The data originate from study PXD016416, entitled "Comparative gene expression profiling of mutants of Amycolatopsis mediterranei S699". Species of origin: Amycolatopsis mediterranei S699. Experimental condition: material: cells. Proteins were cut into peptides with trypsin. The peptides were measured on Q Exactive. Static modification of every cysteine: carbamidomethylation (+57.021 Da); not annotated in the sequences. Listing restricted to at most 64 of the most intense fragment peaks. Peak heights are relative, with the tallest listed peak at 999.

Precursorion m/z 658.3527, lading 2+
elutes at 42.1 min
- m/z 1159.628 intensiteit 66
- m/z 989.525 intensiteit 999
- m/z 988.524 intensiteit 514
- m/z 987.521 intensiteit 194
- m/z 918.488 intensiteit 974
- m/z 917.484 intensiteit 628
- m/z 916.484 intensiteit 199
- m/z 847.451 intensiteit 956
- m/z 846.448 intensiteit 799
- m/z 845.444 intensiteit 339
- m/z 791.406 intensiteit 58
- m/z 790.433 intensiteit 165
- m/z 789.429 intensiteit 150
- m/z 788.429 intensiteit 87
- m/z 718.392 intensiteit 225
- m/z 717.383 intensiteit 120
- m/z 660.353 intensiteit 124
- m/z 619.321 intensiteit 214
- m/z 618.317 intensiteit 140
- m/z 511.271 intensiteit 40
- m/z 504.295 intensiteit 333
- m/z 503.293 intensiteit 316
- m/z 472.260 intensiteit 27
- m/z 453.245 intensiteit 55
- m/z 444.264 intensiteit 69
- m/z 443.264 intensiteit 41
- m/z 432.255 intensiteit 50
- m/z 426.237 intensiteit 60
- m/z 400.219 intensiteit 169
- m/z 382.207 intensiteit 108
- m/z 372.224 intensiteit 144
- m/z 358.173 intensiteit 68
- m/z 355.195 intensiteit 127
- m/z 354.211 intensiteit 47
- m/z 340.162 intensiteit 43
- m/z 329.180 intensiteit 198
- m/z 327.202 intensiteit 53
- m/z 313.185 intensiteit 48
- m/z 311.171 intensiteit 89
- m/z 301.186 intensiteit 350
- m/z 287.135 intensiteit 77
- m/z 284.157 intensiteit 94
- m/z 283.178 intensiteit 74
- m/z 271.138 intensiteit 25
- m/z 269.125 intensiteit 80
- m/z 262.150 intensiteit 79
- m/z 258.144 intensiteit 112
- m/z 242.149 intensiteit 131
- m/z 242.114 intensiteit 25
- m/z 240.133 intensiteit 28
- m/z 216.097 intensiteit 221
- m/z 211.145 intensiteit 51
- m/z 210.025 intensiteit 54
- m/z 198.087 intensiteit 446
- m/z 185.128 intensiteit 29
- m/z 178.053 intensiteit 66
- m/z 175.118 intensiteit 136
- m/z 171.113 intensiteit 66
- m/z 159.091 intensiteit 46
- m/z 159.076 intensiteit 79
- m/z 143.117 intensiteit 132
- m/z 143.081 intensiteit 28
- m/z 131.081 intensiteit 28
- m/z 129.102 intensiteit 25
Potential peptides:
#1 ASGLAAGAVDAGISR	99%
Mods: none; Theoretical neutral mass: 1314.6892 Da; Precursor mass error: +1.3 ppm; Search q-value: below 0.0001; Measured neutral mass: 1314.691 Da; Order not fixed by the main ion series: A1-S2, G12-I13
Matched peaks: a2 131.08, b2 159.08, y1 175.12, b3-H2O 198.09, b3 216.10, internal SGL-H2O 240.13, internal GLA 242.15, internal SGL 258.14, y2 262.15, internal AAGA 271.14, a4 301.19, b4-H2O 311.17, internal GLAA 313.19, b4 329.18, a5 372.22, b5-H2O 382.21, b5 400.22, y4 432.26, b6-H2O 453.25, y5 503.29, y6 618.32, y7 717.38, y8 788.43, y9 845.44, y10 916.48, y11 987.52